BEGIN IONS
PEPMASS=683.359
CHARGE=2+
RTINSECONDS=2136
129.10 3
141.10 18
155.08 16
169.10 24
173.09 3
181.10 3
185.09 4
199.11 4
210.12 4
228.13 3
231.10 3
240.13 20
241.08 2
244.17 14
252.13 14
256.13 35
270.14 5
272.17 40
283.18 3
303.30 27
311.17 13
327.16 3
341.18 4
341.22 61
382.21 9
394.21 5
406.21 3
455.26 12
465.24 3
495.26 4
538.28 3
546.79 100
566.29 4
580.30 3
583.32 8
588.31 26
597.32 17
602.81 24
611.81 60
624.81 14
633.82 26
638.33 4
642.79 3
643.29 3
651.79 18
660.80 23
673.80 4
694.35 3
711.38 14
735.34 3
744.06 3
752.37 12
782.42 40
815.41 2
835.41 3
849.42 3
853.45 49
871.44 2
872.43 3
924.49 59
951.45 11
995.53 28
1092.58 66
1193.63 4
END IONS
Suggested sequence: ATTPAAAAQQNPPK
Probability: 99%
Backbone bonds with an ion: 11 of 13
Protein match: F-box-like/WD repeat-containing protein TBL1X (Tbl1x, Q9QXE7)
Position in protein: 126-139
Species: Mus musculus
Cleavage: one end was not made by the enzyme
Order taken from the database: A1-T2, P13-K14
Peak annotations: 129.10 y1-H2O, 141.10 internal PA-CO, 155.08 b2-H2O, 169.10 internal PA, 173.09 b2, 181.10 internal TP-H2O, 199.11 internal TP, 240.13 internal PAA, 244.17 y2, 252.13 internal TPA-H2O, 256.13 b3-H2O, 270.14 internal TPA, 311.17 internal PAAA, 341.18 internal TPAA, 341.22 y3, 382.21 internal PAAAA, 455.26 y4, 495.26 b6-H2O, 538.28 y11-NH3 2+, 546.79 y11 2+, 566.29 b7-H2O, 583.32 y5, 588.31 y12-H2O 2+, 597.32 y12 2+, 694.35 y6-NH3, 711.38 y6, 782.42 y7, 853.45 y8, 924.49 y9, 995.53 y10, 1092.58 y11, 1193.63 y12

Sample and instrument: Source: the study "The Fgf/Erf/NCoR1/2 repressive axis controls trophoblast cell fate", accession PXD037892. Sample species: Mus musculus. Experimental condition: strain: TSGFP trophoblast stem cell line; material: trophoblast stem cells; genotype: Tbl1x-3xFlag overexpression; treatment: PD0325901; dose: 3 µM; extract: anti-FLAG co-immunoprecipitation of nuclear extract, on-bead digest; method: Q Exactive HF. Digestion enzyme: trypsin. The technique used to fragment the peptides was HCD.